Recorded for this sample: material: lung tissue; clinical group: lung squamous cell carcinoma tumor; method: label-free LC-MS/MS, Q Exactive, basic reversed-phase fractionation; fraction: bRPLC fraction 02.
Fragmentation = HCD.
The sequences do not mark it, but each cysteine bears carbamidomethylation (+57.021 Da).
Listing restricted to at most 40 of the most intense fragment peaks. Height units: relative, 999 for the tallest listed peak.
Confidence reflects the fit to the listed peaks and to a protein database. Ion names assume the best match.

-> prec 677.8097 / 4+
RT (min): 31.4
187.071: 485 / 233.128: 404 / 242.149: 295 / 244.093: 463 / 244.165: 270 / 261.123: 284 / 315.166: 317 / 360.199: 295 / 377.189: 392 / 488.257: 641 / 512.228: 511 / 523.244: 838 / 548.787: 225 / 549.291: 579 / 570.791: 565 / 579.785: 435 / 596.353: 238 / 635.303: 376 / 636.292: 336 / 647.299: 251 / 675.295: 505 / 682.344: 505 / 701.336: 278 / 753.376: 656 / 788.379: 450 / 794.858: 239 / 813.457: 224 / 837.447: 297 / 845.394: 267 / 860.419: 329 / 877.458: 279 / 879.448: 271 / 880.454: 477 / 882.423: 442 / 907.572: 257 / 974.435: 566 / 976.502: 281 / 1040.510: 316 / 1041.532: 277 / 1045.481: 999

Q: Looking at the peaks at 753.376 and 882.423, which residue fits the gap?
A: Gap 129.047: glutamate (E), residue mass 129.043.

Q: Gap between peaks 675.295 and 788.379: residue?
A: For a gap of 113.084, the match is leucine or isoleucine (L/I), with residue mass 113.084.

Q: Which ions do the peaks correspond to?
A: y_6 = 682.344, y_7 = 753.376, y_7^2 = 377.189, y_8 = 882.423, y_9 = 1045.481, y_9^2 = 523.244, y_10^2 = 579.785, y_12^2 = 701.336, b_4 = 512.228, b_5 = 675.295, b_6 = 788.379, b_7 = 845.394, b_8 = 974.435, y_10-18^2 = 570.791, y_11-17^2 = 635.303, a_5 = 647.299, internal GE = 187.071, internal QI = 242.149, internal DQ = 244.093

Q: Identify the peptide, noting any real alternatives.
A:
  TCLHYLGEFGEDQIYEAHQQGRG (near certain, 99%)

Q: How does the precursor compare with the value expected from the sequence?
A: The calculated m/z comes out at 677.8094, for an error of +0.4 ppm.

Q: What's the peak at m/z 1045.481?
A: That peak, m/z 1045.481, is y_9: the last 9 residues (YEAHQQGRG), charge 1+.

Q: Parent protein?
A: Marginal zone B- and B1-cell-specific protein (MZB1, Q8WU39), residues 142 to 164.

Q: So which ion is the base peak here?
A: The signal at m/z 1045.481 is annotated y_9: the last 9 residues (YEAHQQGRG), charge 1+.